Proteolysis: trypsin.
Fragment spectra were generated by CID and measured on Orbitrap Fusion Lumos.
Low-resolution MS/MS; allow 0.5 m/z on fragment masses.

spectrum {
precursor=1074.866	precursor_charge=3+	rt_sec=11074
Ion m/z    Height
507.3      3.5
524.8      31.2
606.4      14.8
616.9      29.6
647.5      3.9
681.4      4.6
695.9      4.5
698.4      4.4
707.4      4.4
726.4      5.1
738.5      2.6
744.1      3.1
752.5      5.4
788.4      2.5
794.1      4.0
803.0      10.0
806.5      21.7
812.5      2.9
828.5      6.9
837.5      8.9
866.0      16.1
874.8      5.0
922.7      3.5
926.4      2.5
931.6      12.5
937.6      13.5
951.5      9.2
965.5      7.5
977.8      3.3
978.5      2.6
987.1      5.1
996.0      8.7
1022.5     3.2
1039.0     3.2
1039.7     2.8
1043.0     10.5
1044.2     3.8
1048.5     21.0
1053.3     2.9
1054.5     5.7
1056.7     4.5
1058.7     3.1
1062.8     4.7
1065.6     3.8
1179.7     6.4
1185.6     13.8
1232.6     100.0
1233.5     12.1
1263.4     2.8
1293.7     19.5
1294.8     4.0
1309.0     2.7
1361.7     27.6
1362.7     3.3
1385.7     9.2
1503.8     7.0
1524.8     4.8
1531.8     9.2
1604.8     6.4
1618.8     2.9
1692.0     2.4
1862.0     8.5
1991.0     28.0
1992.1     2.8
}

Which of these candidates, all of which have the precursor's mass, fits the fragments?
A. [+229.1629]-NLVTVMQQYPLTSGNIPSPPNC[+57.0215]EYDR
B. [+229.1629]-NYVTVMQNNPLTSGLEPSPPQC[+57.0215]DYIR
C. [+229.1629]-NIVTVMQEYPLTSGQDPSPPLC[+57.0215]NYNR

Answer B: [+229.1629]-NYVTVMQNNPLTSGLEPSPPQC[+57.0215]DYIR. b and y ions with a match: 1 for A, 26 for B and 5 for C.

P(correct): 99%
Explained peaks: 1232.6 (y10); 524.8 (y8(2+)); 616.9 (y10(2+)); 1991.0 (b16); 1361.7 (y11); 806.5 (b5); 1048.5 (y8); 1293.7 (b9); 866.0 (b14-18(2+)); 606.4 (b3); 937.6 (b6); 931.6 (b15(2+)); 1233.5 (y10 iso1); 803.0 (b12(2+)); 951.5 (y7); 1531.8 (y13); 837.5 (b13-18(2+)); 996.0 (b16(2+)); 1862.0 (b15); 965.5 (y17(2+)); 1503.8 (b11); 1604.8 (b12); 1179.7 (b8); 987.1 (b16-18(2+)); 726.4 (y5); 1524.8 (b25(2+)); 681.4 (y11(2+)); 707.4 (b4); 1294.8 (b9 iso1); 1065.6 (b7); 507.3 (b2); 1362.7 (y11 iso1); 1022.5 (y18(2+)); 1618.8 (y14); 1992.1 (b16 iso1); 1309.0 (y23(2+)); 788.4 (b5-18); 1692.0 (b13)